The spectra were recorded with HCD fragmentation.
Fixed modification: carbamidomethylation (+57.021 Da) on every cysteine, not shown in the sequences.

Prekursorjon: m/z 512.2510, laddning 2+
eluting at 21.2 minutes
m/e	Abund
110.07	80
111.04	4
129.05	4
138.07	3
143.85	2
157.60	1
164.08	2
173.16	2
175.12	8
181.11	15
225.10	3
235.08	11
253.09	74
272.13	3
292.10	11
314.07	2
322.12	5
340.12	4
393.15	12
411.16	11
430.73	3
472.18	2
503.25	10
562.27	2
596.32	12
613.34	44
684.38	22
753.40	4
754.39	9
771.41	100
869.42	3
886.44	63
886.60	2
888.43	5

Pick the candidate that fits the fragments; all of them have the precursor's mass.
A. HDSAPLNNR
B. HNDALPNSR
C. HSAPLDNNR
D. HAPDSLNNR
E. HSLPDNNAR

Candidate A.

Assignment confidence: 99%
Explained peaks: immonium H = 110.07 | y(1) = 175.12 | a(2) = 225.10 | b(2)-H2O = 235.08 | b(2) = 253.09 | y(2)-NH3 = 272.13 | b(3)-H2O = 322.12 | b(3) = 340.12 | b(4)-H2O = 393.15 | b(4) = 411.16 | parent-H2O²⁺ = 503.25 | y(5)-NH3 = 596.32 | y(5) = 613.34 | y(6) = 684.38 | y(7)-H2O = 753.40 | y(7)-NH3 = 754.39 | y(7) = 771.41 | y(8)-NH3 = 869.42 | y(8) = 886.44